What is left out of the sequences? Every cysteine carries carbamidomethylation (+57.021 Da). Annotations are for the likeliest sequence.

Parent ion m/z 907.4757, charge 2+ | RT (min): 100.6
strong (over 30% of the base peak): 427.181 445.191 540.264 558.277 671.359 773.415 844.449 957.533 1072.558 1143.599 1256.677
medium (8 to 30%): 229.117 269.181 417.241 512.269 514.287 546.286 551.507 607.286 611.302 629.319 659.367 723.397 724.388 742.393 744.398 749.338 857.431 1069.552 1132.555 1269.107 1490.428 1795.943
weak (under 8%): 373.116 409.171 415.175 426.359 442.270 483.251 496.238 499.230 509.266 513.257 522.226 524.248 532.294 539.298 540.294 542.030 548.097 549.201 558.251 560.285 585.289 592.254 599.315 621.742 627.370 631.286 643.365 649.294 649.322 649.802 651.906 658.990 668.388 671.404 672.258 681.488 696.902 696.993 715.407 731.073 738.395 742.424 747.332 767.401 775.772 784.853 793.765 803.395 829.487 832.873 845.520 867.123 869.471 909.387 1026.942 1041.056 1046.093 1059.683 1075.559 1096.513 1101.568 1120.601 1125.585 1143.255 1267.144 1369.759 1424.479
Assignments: 417.241: y3 +EIR, 546.286: y4 +E, 659.367: y5 +L, 773.415: y6 +N, 844.449: y7 +A, 957.533: y8 +I, 1072.558: y9 +D, 1143.599: y10 +A, 1256.677: y11 +L, 1369.759: y12 +I, 229.117: b2 +DI, 445.191: b4 +DT, 558.277: b5 +I, 671.359: b6 +L, 742.393: b7 +A, 857.431: b8 +D, 1125.585: y10-H2O, 427.181: b4-H2O, 540.264: b5-H2O, 724.388: b7-H2O, 643.365: a6
Match: DIDTILADIANLEEIR
Reliability: 99%
Chemical formula: C78H132N20O29
Monoisotopic mass: 1812.9469 Da
Precursor mass error: -5.5 ppm
Share of listed intensity explained: 61%
Residues whose order the peaks leave open: D1-I2, D3-T4, E14-R16

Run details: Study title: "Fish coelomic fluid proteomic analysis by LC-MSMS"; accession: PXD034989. The protein sample was treated with trypsin for digestion. Mass spectrometer used: timsTOF Pro.